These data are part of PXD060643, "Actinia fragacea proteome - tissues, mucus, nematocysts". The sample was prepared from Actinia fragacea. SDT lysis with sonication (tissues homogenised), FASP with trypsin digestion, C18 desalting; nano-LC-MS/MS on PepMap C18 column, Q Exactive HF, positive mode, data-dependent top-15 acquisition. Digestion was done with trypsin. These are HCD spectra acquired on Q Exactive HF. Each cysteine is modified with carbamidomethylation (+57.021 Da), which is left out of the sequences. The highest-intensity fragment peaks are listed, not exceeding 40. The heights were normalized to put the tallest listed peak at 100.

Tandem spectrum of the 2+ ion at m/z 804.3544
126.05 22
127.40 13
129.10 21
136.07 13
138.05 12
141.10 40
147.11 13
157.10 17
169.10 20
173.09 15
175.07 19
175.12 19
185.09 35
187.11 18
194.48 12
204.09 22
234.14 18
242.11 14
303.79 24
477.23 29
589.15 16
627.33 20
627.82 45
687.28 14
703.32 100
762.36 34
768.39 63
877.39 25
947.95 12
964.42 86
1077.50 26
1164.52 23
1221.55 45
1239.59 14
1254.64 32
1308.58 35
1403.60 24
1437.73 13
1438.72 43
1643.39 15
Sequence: DSPSGSLSDGLDNESK, 99%
Calculated mass: 1606.6958 Da
Precursor mass error: -1.0 ppm
Explained intensity: 50%
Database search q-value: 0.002
Precursor neutral mass: 1606.694 Da
Residues whose order the peaks leave open: D1-S2, G10-D12, N13-E14
Peak identities: y1 147.11, y2 234.14, y4 477.23, y7 762.36, y8 877.39, y9 964.42, y10 1077.50, y11 1164.52, y12 1221.55, y13 1308.58, y14^2 703.32, y1-H2O 129.10, a2 175.07, int(SP-CO) 157.10, int(SP) 185.09, int(PSG) 242.11